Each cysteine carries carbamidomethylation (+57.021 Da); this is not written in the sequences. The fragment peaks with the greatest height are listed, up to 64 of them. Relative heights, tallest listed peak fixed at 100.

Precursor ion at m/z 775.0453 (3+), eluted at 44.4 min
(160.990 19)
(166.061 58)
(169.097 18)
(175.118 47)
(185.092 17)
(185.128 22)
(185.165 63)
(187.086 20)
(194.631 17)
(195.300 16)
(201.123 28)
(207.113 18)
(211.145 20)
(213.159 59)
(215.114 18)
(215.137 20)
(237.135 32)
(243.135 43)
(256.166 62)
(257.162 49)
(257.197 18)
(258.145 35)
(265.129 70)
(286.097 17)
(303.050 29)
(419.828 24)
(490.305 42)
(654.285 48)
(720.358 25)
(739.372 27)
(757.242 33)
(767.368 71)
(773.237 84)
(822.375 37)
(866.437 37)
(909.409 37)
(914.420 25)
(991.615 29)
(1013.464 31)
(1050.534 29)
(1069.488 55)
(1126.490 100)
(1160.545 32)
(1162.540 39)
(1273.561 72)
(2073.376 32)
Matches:
1) VLAPPGGGSSNIFGGYEDDSQKK - highly likely
Modifications: none
Elemental formula: C101H155N27O36
Calculated mass: 2322.1128 Da
Precursor error: +0.5 ppm
Backbone bonds with an ion: 6 of 22
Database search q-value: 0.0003
Organism: Elysia crispata
Observed mass: 2322.114 Da
Order not fixed by the main ion series: V1-L2, A3-I12, G15-E17, S20-K23
Ions assigned:
(160.990 19) (none)
(166.061 58) (none)
(169.097 18) (none)
(175.118 47) (none)
(185.092 17) (none)
(185.128 22) (none)
(185.165 63) (a2)
(187.086 20) (none)
(194.631 17) (none)
(195.300 16) (none)
(201.123 28) (none)
(207.113 18) (none)
(211.145 20) (none)
(213.159 59) (b2)
(215.114 18) (none)
(215.137 20) (none)
(237.135 32) (none)
(243.135 43) (none)
(256.166 62) (none)
(257.162 49) (none)
(257.197 18) (y2-H2O)
(258.145 35) (none)
(265.129 70) (none)
(286.097 17) (none)
(303.050 29) (none)
(419.828 24) (none)
(490.305 42) (y4)
(654.285 48) (none)
(720.358 25) (y6)
(739.372 27) (none)
(757.242 33) (none)
(767.368 71) (none)
(773.237 84) (none)
(822.375 37) (none)
(866.437 37) (none)
(909.409 37) (none)
(914.420 25) (y18-H2O(2+))
(991.615 29) (none)
(1013.464 31) (none)
(1050.534 29) (none)
(1069.488 55) (y9)
(1126.490 100) (y10)
(1160.545 32) (none)
(1162.540 39) (none)
(1273.561 72) (y11)
(2073.376 32) (none)

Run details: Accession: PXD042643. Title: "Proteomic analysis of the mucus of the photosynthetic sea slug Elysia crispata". Sample species: Elysia crispata. The sample: material: mucus; time: adult. The enzyme used for digestion was trypsin. MS instrument: Q Exactive | fragmentation: HCD.